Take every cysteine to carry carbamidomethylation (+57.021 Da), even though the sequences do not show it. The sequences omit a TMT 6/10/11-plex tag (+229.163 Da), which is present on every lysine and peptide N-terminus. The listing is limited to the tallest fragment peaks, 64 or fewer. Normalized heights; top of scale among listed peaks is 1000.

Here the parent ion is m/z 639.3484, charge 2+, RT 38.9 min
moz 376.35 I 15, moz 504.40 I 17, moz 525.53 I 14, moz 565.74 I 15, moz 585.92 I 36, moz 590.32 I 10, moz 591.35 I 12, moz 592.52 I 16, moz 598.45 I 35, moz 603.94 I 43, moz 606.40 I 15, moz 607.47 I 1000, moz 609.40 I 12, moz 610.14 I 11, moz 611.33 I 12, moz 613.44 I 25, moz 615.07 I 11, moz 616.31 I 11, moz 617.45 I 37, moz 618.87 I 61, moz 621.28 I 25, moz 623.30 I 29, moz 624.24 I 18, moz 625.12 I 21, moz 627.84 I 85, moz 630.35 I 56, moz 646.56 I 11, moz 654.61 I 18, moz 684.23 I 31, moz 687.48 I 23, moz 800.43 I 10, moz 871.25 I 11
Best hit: TM(+15.99)LPVGCVR
Match probability: 90%
Theoretical neutral mass: 1276.6835 Da
Precursor error: -0.9 ppm
Cleavages seen: 1 of 8
From protein: Folliculin (FLCN, Q8NFG4)
Protein's organism: Homo sapiens
Observed mass: 1276.682 Da
Stretches of unproven order: T1-L3, P4-R9
Matched peaks: [(687.48, "y6"), (630.35, "parent-18^2")]

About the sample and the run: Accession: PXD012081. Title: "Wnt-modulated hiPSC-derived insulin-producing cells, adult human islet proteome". Source organism: Homo sapiens. Recorded for this sample: run type: fraction series; material: hiPSC-derived pancreatic endocrine cells and adult pancreatic islets (mixed in TMT pool); extract: basic pH reversed-phase peptide fraction. Cleavage enzyme: trypsin. Instrument: Orbitrap Fusion, CID. MS2 resolution: low (0.5 m/z tolerance).